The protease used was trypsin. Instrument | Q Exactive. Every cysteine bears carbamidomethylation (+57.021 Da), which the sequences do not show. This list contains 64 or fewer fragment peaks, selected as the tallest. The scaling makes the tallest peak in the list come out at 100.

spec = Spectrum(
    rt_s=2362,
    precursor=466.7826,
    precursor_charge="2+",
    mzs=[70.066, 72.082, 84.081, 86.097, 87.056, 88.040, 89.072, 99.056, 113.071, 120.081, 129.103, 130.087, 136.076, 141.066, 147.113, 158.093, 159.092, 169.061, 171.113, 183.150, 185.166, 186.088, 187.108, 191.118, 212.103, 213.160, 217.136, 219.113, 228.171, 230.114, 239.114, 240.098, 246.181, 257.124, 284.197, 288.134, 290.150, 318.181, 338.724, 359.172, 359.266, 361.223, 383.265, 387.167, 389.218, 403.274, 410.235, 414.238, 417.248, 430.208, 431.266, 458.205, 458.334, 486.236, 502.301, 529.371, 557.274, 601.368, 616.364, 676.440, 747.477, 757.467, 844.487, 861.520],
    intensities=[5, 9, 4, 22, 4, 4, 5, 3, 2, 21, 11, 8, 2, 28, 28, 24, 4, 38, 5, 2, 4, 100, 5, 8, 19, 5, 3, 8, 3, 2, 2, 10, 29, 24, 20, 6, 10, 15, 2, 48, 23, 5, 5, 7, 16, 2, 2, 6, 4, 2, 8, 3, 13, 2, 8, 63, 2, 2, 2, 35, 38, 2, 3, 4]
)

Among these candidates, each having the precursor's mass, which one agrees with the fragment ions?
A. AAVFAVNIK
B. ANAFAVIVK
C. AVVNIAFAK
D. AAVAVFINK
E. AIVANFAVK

B, ANAFAVIVK.

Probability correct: 99%
Matched peaks: 72.082 [imm. V], 84.081 [imm. K-NH3], 86.097 [imm. L/I], 87.056 [imm. N], 120.081 [imm. F], 129.103 [y1-H2O+], 130.087 [y1-NH3+], 147.113 [y1+], 158.093 [a2+], 169.061 [b2-NH3+], 171.113 [internal AV], 185.166 [internal VI-CO], 186.088 [b2+], 191.118 [internal AF-CO], 213.160 [internal VI], 219.113 [internal AF], 228.171 [y2-H2O+], 239.114 [b3-H2O+], 240.098 [b3-NH3+], 246.181 [y2+], 257.124 [b3+], 284.197 [internal AVI], 290.150 [internal AFA], 318.181 [internal FAV], 338.724 [y6++], 359.266 [y3+], 383.265 [internal AVIV], 387.167 [b4-NH3+], 389.218 [internal AFAV], 431.266 [y8++], 458.205 [b5-NH3+], 458.334 [y4+], 529.371 [y5+], 557.274 [b6-NH3+], 676.440 [y6+], 747.477 [y7+], 844.487 [y8-NH3+], 861.520 [y8+]